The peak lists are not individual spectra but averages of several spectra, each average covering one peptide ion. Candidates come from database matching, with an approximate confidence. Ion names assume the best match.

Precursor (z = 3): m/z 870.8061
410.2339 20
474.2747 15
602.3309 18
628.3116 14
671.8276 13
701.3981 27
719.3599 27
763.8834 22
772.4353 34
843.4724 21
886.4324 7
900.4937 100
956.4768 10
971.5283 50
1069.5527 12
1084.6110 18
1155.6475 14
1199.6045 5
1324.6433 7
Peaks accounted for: 474.2747 y3 +WLR, 602.3309 y4 +Q, 701.3981 y5 +V, 772.4353 y6 +A, 843.4724 y7 +A, 900.4937 y8 +G, 971.5283 y9 +A, 1084.6110 y10 +I, 1155.6475 y11 +A, 410.2339 b5, 956.4768 b10, 1069.5527 b11 +L, 1324.6433 b14-H2O
Interpretation: LGPAAPTNYALEGSIAIAGAAVQWLR, 90%
Modifications: none | Formula: C119H188N32O34 | Theoretical neutral mass: 2609.3966 Da

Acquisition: The sample was sourced from Zea mays. Fragmentation mode: CID.